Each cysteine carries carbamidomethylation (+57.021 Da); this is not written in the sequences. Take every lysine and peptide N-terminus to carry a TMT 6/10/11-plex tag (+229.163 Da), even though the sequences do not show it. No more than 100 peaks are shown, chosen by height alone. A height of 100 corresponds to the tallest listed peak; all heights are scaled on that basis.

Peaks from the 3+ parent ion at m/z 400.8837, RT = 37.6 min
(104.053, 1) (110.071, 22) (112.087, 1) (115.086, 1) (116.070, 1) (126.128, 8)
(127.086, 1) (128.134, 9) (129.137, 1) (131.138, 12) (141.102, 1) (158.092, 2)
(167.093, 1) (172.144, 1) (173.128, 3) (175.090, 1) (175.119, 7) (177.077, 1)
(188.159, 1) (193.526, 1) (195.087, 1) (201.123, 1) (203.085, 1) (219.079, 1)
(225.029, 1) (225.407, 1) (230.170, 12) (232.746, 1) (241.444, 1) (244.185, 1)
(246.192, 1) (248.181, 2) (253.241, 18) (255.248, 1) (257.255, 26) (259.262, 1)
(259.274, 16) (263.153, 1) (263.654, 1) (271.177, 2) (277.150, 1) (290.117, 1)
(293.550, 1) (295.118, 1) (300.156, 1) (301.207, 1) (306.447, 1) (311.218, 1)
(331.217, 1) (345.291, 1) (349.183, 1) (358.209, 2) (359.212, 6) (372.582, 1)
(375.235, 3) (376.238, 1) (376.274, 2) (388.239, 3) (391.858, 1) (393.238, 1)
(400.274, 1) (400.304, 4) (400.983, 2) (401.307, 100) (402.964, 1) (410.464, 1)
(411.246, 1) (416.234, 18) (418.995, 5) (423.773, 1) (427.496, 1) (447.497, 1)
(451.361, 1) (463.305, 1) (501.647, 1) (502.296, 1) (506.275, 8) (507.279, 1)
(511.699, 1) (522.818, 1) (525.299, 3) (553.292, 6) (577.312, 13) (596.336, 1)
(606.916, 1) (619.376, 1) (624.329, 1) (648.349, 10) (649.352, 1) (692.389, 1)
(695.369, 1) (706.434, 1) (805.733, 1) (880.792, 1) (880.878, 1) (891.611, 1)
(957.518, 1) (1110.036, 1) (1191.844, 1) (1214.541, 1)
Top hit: EGHAAMSLR
Assignment confidence: almost certain, 99%
Lower-ranked matches: none in contention
PTMs: only the fixed ones | Formula: C47[13C]4H86N15[15N]O15S | Intensity explained: 44% | Precursor neutral mass: 1199.629 Da
Explained peaks:
ion	m/z
immonium H	110.071
b2	416.234
y5	577.312
reporter ion	131.138
tag ion	230.170
y6	648.349
reporter ion	128.134
reporter ion	126.128
y4	506.275
y1	175.119
b1	359.212
b3	553.292
internal-SL-CO	173.128
a2	388.239
a3	525.299
y3	375.235
y2-NH3	271.177
y3-NH3	358.209
y1-NH3	158.092
a1	331.217
internal-GH-CO	167.093
immonium R-NH3	112.087
internal-SL	201.123
b4	624.329
internal-AM-CO	175.090
internal-AMS	290.117
internal-AM	203.085
internal-MS	219.079
immonium M	104.053
internal-GH	195.087
b5	695.369
reporter ion	129.137
a4	596.336
y3 isotope	376.238
y6 isotope	649.352
y4 isotope	507.279
b3++	277.150

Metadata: Derived from Mytilus galloprovincialis. Recorded for this sample: run type: fraction series; material: gills; mixed conditions: control, solvent control (acetone) and TDCPP 10 µg/L at 7 and 28 days; extract: high pH reversed-phase peptide fraction; fraction: fraction 6. Protease for the digest: trypsin. Which instrument? LTQ Orbitrap Elite.